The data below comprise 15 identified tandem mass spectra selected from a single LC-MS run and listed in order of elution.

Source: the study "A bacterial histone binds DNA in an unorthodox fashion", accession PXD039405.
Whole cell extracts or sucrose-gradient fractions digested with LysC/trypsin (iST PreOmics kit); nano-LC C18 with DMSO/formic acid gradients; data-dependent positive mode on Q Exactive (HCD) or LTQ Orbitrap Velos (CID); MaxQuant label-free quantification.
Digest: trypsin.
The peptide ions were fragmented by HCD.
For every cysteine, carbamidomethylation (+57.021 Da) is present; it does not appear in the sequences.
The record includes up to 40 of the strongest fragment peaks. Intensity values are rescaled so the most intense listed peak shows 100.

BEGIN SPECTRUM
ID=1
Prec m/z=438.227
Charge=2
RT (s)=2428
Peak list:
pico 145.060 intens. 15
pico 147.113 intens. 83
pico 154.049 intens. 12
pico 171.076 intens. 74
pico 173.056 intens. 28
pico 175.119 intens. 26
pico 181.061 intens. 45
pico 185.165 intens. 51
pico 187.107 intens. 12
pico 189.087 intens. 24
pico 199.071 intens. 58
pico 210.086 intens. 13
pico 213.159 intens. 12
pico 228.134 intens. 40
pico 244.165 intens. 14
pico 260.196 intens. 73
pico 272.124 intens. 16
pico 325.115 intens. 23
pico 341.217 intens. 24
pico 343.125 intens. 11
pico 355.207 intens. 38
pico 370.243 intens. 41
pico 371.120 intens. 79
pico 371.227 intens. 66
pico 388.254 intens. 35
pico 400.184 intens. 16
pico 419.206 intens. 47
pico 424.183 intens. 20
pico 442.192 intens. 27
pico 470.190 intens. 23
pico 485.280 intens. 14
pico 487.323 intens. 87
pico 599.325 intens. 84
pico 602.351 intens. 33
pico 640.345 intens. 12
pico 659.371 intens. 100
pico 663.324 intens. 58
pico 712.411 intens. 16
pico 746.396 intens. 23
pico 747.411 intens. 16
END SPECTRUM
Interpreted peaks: 659.371 is y6+; 487.323 is y4+; 147.113 is y1+; 371.120 is b4-H2O+; 260.196 is y2+; 371.227 is y3-NH3+; 199.071 is b2-H2O+; 370.243 is y3-H2O+; 228.134 is internal VQ; 388.254 is y3+; 602.351 is y5+; 173.056 is internal GD; 189.087 is a2+; 341.217 is internal VQI; 746.396 is y7+; 470.190 is b5-H2O+; 400.184 is internal GDVQ; 272.124 is internal GDV; 145.060 is internal SG; 244.165 is y4++
Sequence: ESGDVQIK (0.99)
Share of listed intensity explained: 59%
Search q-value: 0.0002

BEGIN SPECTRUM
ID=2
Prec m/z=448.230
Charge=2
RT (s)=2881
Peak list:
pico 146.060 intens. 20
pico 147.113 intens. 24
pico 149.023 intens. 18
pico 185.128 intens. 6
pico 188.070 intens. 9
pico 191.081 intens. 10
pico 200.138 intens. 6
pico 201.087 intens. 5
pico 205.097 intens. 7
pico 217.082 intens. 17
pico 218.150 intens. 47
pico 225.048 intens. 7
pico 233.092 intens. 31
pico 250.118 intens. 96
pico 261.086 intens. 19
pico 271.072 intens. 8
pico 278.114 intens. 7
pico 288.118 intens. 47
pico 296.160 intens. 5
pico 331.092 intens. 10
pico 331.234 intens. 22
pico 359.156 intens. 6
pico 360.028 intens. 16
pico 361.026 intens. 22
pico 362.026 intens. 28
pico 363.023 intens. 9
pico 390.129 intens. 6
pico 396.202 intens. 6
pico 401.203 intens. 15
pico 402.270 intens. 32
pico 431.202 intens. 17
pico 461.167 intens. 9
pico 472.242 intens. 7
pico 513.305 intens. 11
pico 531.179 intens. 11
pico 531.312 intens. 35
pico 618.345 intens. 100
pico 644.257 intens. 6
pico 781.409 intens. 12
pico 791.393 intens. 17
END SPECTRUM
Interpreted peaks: 618.345 is y6+; 250.118 is a2+; 288.118 is internal SEA; 218.150 is y2+; 531.312 is y5+; 402.270 is y4+; 147.113 is y1+; 331.234 is y3+; 261.086 is b2-NH3+; 217.082 is internal SE; 401.203 is internal SEAL; 781.409 is y7+; 513.305 is y5-H2O+; 278.114 is b2+; 200.138 is y2-H2O+; 185.128 is internal AL; 201.087 is internal EA
Sequence: NYSEALAK (0.99)
Share of listed intensity explained: 64%
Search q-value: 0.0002

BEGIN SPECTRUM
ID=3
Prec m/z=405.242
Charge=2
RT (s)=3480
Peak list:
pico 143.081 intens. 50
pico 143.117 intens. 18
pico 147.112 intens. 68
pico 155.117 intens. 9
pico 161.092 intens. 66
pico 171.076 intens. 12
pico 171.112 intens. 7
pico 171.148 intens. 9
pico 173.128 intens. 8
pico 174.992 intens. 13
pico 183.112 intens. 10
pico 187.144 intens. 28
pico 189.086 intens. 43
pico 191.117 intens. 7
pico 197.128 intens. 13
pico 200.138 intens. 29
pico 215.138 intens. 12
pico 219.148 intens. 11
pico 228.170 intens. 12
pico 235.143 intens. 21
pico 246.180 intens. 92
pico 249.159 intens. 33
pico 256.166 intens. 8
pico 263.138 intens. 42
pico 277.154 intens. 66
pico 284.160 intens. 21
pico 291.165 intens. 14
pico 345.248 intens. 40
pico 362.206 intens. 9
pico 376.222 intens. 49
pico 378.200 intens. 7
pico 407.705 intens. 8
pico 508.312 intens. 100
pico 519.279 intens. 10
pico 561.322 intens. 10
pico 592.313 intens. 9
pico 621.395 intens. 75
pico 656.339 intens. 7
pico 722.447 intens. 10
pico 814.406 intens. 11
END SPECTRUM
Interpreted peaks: 508.312 is y4+; 246.180 is y2+; 621.395 is y5+; 147.112 is y1+; 161.092 is a2+; 277.154 is internal IY; 376.222 is internal IYV; 189.086 is b2+; 263.138 is internal YV; 345.248 is y3+; 249.159 is internal IY-CO; 187.144 is internal TI-CO; 235.143 is internal YV-CO; 284.160 is b3-H2O+; 197.128 is internal TI-H2O; 171.076 is b2-H2O+; 228.170 is y2-H2O+; 215.138 is internal TI; 722.447 is y6+; 362.206 is internal YVV; 378.200 is internal TIY
Sequence: STIYVVK (0.99)
Share of listed intensity explained: 77%
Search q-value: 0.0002

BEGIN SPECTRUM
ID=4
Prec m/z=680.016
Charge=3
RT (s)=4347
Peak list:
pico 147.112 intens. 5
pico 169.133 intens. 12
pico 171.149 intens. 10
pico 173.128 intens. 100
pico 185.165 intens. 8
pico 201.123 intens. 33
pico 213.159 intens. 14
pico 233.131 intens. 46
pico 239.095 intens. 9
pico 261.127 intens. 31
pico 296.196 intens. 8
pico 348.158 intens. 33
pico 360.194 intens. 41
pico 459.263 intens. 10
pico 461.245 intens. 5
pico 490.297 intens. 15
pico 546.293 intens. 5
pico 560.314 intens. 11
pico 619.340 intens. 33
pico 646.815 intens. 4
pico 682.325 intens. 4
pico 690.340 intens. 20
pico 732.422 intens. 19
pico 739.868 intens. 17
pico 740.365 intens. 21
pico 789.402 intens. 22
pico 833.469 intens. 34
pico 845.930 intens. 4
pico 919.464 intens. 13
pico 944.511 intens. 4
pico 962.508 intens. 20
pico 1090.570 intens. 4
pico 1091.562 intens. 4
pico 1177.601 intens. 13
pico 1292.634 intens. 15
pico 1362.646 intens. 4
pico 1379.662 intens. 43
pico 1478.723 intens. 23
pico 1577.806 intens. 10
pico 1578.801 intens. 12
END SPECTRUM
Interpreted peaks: 173.128 is a2+; 233.131 is internal M(ox)I-CO; 1379.662 is y12+; 360.194 is internal VM(ox)I; 833.469 is y7+; 348.158 is b3+; 619.340 is y5+; 201.123 is b2+; 261.127 is internal M(ox)I; 1478.723 is y13+; 789.402 is y14++; 740.365 is y13++ M+1; 962.508 is y8+; 690.340 is y12++; 732.422 is y6+; 739.868 is y13++; 1292.634 is y11+; 490.297 is y4+; 213.159 is internal IV; 919.464 is y16++; 1177.601 is y10+; 1578.801 is y14+ M+1; 560.314 is b5+; 459.263 is internal VM(ox)IV; 1577.806 is y14+; 185.165 is internal IV-CO; 147.112 is y1+; 461.245 is b4+; 1362.646 is y12-NH3+; 1090.570 is y9+; 944.511 is y8-H2O+; 646.815 is y11++
Sequence: TVM(ox)IVVSDSQETIENTKK (0.99)
Share of listed intensity explained: 92%
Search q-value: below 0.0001

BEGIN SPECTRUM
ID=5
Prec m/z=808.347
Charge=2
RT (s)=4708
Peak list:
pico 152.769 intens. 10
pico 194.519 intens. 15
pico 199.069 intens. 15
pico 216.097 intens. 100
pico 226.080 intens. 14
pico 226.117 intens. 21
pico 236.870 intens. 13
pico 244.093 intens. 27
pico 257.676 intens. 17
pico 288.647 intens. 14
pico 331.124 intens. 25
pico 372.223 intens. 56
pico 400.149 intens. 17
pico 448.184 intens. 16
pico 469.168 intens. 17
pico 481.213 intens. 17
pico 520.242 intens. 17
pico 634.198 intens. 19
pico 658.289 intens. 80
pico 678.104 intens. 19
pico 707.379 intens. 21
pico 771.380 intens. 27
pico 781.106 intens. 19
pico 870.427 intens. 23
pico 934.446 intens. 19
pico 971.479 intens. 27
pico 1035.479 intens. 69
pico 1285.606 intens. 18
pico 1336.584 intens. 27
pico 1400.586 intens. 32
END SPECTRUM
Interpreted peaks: 216.097 is b2+; 658.289 is y5+; 1035.479 is y8+; 1400.586 is y11+; 971.479 is y8-CH4SO+; 244.093 is internal QD; 771.380 is y6+; 331.124 is b3+; 934.446 is y7+; 400.149 is b4-H2O+; 199.069 is b2-NH3+
Sequence: SQDSYTYISM(ox)NYK (0.90)
Share of listed intensity explained: 54%
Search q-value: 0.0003

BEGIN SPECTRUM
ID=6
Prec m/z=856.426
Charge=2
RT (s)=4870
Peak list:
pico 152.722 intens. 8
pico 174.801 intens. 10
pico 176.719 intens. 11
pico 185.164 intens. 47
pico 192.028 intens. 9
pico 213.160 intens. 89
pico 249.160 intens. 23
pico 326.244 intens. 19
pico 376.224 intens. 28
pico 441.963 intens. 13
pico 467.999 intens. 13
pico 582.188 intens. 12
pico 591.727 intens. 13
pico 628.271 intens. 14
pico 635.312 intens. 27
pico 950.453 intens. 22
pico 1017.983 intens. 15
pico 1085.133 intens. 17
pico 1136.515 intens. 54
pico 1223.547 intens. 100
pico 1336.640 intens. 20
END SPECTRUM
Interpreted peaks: 1223.547 is y12+; 213.160 is b2+; 1136.515 is y11+; 185.164 is a2+; 376.224 is b3+; 635.312 is y6+; 950.453 is y9+; 1336.640 is y13+
Sequence: VLYISGEESVSQTGSR (0.90)
Share of listed intensity explained: 69%
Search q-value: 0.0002

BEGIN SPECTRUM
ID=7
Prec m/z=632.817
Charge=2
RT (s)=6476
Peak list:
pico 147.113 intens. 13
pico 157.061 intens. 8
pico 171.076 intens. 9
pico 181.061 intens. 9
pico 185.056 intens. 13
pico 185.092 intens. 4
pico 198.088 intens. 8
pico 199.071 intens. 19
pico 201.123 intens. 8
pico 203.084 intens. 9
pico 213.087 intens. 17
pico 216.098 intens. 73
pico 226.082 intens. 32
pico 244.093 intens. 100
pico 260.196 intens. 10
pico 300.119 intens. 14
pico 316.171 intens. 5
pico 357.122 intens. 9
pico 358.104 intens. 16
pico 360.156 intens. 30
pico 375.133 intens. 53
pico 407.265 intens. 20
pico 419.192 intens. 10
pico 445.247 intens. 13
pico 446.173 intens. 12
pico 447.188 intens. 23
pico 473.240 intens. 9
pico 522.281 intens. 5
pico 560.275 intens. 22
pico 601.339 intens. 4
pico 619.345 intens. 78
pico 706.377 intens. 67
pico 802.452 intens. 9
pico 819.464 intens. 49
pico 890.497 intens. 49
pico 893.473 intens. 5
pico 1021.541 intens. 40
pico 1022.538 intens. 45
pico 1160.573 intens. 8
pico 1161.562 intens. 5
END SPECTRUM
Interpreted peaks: 244.093 is b2+; 619.345 is y5+; 216.098 is a2+; 706.377 is y6+; 375.133 is b3+; 890.497 is y8+; 819.464 is y7+; 1022.538 is y9+ M+1; 1021.541 is y9+; 226.082 is b2-H2O+; 360.156 is internal PDF; 447.188 is internal SPDF; 407.265 is y3+; 213.087 is internal PD; 358.104 is b3-NH3+; 300.119 is internal SPD; 147.113 is y1+; 446.173 is b4+; 260.196 is y2+; 203.084 is internal MA; 473.240 is internal PDFI; 357.122 is b3-H2O+; 201.123 is internal LS; 316.171 is internal MAL; 185.092 is internal SP; 601.339 is y5-H2O+
Sequence: NEMALSPDFIK (0.99)
Share of listed intensity explained: 85%
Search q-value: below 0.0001

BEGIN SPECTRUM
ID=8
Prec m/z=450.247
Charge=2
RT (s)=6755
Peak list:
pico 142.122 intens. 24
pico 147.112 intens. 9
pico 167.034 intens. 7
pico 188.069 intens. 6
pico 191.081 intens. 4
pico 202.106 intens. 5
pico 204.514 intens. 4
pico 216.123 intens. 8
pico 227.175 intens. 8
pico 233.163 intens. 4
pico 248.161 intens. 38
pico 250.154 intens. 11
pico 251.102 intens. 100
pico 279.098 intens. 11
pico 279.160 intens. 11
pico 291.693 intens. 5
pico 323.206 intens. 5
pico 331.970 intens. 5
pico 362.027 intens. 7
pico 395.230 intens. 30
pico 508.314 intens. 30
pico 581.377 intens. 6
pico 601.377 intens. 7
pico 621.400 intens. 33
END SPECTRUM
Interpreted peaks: 251.102 is a2+; 248.161 is y2+; 621.400 is y5+; 395.230 is y3+; 508.314 is y4+; 279.098 is b2+; 147.112 is y1+; 227.175 is internal LL
Sequence: DYLLFTK (0.99)
Share of listed intensity explained: 68%
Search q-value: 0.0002

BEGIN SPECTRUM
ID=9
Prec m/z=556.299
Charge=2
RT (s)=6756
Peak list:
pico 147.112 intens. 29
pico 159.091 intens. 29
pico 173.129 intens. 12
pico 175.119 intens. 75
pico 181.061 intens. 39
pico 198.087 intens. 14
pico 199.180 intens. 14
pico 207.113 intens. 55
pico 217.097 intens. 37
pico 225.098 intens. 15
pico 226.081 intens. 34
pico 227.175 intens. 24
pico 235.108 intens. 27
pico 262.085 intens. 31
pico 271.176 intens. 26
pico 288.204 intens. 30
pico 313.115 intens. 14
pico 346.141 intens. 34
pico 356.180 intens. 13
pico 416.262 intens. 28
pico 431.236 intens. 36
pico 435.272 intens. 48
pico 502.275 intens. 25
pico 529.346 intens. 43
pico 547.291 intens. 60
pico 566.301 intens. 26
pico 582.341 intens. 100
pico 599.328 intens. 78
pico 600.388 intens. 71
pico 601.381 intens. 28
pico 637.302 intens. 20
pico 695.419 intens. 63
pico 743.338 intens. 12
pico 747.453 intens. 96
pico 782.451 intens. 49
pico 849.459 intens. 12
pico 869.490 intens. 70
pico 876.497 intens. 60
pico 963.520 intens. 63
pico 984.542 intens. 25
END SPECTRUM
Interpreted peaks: 582.341 is y4+; 175.119 is y1+; 869.490 is y7+; 695.419 is y5+; 547.291 is prec-H2O++; 782.451 is y6+; 435.272 is y3+; 226.081 is b2-NH3+; 288.204 is y2+; 271.176 is y2-NH3+; 225.098 is b2-H2O+; 313.115 is b3-NH3+
Sequence: QNSSLFFLR (0.99)
Share of listed intensity explained: 37%
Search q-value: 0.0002

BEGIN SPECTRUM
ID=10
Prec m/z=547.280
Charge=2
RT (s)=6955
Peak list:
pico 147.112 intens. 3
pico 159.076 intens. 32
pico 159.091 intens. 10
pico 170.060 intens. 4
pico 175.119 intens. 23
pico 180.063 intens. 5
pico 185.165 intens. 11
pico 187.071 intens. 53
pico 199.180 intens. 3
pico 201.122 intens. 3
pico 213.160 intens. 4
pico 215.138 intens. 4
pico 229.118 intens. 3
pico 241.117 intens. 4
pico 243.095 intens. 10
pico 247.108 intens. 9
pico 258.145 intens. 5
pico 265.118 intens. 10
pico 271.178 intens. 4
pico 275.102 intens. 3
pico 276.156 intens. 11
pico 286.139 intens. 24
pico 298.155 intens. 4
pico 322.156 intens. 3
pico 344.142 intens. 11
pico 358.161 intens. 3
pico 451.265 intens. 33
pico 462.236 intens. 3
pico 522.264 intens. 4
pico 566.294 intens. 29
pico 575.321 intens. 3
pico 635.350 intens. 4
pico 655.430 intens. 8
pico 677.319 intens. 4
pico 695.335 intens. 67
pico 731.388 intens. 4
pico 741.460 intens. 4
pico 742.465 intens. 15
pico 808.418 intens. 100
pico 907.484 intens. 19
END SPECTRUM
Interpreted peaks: 808.418 is y6+; 695.335 is y5+; 187.071 is b2+; 451.265 is y3+; 159.076 is a2+; 566.294 is y4+; 286.139 is b3+; 175.119 is y1+; 907.484 is y7+; 185.165 is internal VL-CO; 258.145 is a3+; 213.160 is internal VL; 677.319 is y5-H2O+; 271.178 is y2-NH3+; 358.161 is internal LED
Sequence: DAVLEDYLR (0.99)
Share of listed intensity explained: 74%
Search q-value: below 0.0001

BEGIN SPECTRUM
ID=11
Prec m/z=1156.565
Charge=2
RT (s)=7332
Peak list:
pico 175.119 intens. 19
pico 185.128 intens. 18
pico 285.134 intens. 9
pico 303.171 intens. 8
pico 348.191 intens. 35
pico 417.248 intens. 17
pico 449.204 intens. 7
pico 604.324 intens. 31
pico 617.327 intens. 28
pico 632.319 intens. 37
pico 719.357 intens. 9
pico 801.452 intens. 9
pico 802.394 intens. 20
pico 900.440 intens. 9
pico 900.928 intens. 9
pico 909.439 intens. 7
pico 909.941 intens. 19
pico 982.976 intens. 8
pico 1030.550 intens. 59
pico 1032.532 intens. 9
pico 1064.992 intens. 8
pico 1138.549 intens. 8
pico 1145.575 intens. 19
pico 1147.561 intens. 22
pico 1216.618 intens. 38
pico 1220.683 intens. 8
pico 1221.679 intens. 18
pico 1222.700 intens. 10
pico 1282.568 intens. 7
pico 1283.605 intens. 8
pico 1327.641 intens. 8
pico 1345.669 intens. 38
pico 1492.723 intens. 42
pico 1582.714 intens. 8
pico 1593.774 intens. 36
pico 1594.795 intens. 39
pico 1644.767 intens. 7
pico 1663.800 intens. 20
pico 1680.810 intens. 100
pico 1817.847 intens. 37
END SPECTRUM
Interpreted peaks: 1680.810 is y15+; 1030.550 is y9+; 1492.723 is y13+; 1216.618 is y11+; 1345.669 is y12+; 1817.847 is y16+; 632.319 is b5+; 1593.774 is y14+; 348.191 is b3+; 604.324 is a5+; 617.327 is y5+; 1147.561 is prec-H2O++; 802.394 is b7-H2O+; 1663.800 is y15-NH3+; 1145.575 is y10+; 175.119 is y1+; 185.128 is b2+; 417.248 is y3+; 719.357 is b6+; 900.928 is y16-NH3++; 900.440 is y16-H2O++; 801.452 is y7+; 285.134 is internal FH; 1327.641 is y12-H2O+; 1582.714 is b14+; 982.976 is y17++; 1282.568 is b11+; 449.204 is internal TFEA; 909.439 is y16++
Sequence: AIYFHSTFEADTQAIAELER (0.99)
Share of listed intensity explained: 83%
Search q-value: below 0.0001

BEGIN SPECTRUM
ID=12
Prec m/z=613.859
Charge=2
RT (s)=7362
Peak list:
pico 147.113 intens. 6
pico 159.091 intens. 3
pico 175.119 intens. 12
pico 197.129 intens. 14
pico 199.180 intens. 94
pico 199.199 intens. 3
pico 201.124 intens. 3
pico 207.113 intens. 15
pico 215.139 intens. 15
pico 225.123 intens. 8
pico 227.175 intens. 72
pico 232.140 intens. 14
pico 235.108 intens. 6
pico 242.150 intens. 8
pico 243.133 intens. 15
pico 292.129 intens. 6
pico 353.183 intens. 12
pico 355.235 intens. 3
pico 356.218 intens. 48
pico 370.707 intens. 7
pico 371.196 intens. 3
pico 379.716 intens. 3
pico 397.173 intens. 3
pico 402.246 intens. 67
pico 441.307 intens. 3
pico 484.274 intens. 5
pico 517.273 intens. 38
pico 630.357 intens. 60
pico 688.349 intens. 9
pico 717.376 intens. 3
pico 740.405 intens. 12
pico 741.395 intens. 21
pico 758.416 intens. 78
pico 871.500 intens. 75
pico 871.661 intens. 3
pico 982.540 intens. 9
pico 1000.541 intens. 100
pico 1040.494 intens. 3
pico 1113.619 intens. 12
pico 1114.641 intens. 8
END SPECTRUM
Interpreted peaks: 1000.541 is y9+; 199.180 is a2+; 758.416 is y7+; 871.500 is y8+; 227.175 is b2+; 402.246 is y4+; 630.357 is y6+; 356.218 is b3+; 517.273 is y5+; 741.395 is y7-NH3+; 215.139 is internal LE-CO; 243.133 is internal LE; 232.140 is y2+; 740.405 is y7-H2O+; 1113.619 is y10+; 175.119 is y1+; 982.540 is y9-H2O+; 242.150 is internal IQ; 225.123 is internal LE-H2O; 370.707 is y7-H2O++; 484.274 is internal LEIQ; 371.196 is y7-NH3++; 355.235 is internal IQL
Sequence: LLEIQLDGLGR (0.99)
Share of listed intensity explained: 88%
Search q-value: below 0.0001

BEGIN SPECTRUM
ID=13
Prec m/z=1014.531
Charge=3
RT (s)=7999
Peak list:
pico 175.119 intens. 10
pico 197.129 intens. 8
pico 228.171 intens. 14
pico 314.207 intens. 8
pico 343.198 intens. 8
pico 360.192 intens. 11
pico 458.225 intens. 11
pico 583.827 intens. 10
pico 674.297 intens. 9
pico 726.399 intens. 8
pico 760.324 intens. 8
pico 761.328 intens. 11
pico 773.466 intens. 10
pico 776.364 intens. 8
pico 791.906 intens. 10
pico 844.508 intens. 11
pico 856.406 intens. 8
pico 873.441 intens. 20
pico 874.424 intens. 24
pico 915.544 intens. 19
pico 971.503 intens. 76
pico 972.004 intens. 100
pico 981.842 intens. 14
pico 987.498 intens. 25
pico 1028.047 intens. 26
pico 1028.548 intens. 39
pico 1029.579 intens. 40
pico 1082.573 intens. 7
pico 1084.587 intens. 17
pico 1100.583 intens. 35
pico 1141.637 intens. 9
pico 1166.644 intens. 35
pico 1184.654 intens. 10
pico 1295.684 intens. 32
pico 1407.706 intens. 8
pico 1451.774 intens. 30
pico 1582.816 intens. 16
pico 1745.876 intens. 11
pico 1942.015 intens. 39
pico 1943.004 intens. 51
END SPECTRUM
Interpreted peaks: 972.004 is y17++ M+1; 971.503 is y17++; 1943.004 is y17+ M+1; 1029.579 is y9+; 1028.548 is y18++ M+1; 1942.015 is y17+; 1166.644 is y10+; 1100.583 is b10+; 1295.684 is y11+; 1451.774 is y13+; 1028.047 is y18++; 987.498 is b9+; 873.441 is y15++; 915.544 is y8+; 1084.587 is y19++; 1582.816 is y14+; 228.171 is b2+; 761.328 is b7+; 458.225 is b4+; 844.508 is y7+; 360.192 is internal PVY; 1745.876 is y15+; 583.827 is y10++; 791.906 is y14++; 1184.654 is y21++; 773.466 is y6+; 175.119 is y1+; 674.297 is b6+; 197.129 is internal PV; 856.406 is b8-H2O+; 726.399 is y13++; 343.198 is b3+; 1407.706 is y25++; 314.207 is internal SLL; 1082.573 is b10-H2O+
Sequence: VKDDSESLLLPVYMGVEHNAASWLVLR (0.99)
Share of listed intensity explained: 93%
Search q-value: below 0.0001

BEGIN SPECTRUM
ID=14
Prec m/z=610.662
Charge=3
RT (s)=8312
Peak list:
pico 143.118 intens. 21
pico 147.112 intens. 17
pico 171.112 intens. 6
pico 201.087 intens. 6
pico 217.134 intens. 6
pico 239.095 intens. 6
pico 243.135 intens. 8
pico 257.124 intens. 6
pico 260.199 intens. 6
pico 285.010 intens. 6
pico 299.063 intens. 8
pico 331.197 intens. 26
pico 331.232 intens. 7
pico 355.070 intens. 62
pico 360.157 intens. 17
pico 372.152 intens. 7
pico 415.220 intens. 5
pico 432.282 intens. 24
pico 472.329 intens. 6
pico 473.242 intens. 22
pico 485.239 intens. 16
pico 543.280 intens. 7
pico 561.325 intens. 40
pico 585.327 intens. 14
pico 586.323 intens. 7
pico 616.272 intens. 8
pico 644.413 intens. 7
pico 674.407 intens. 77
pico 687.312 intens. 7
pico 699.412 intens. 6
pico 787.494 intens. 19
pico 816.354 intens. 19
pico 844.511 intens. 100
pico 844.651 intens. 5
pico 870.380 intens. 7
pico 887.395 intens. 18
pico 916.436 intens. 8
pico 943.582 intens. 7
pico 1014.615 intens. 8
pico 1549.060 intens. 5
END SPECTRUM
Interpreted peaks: 844.511 is y8+; 674.407 is y6+; 561.325 is y5+; 432.282 is y4+; 143.118 is internal AV-CO; 816.354 is b7+; 787.494 is y7+; 887.395 is b8+; 147.112 is y1+; 485.239 is b4+; 616.272 is b5+; 1014.615 is y10+; 243.135 is internal LE; 687.312 is b6+; 331.232 is y3+; 870.380 is b8-NH3+; 372.152 is internal DQQ; 943.582 is y9+; 171.112 is internal AV; 201.087 is internal AE; 260.199 is y2+; 257.124 is internal QQ; 415.220 is internal LETA
Sequence: IDQQMAEAVGILETALK (0.99)
Share of listed intensity explained: 67%
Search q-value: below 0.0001

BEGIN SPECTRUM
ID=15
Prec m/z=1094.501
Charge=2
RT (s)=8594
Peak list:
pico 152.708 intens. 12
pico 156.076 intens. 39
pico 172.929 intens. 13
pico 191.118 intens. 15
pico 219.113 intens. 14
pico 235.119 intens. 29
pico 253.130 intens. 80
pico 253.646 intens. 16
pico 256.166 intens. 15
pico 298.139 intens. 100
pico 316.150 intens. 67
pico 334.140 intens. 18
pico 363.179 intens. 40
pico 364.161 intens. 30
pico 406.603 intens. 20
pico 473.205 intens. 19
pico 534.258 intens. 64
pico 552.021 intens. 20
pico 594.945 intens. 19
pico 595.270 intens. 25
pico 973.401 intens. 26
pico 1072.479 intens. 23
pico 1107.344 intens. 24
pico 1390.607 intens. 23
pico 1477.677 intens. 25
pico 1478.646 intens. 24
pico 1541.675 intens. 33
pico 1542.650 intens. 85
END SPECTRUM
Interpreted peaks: 298.139 is b3-H2O+; 253.130 is y2+; 316.150 is b3+; 534.258 is b5+; 363.179 is y3-H2O+; 156.076 is y1+; 1541.675 is y13+; 364.161 is y3-NH3+; 235.119 is y2-H2O+; 191.118 is internal FA-CO; 219.113 is internal FA
Sequence: DSLFALSTSFFEM(ox)TDVQPH (0.85)
Share of listed intensity explained: 56%
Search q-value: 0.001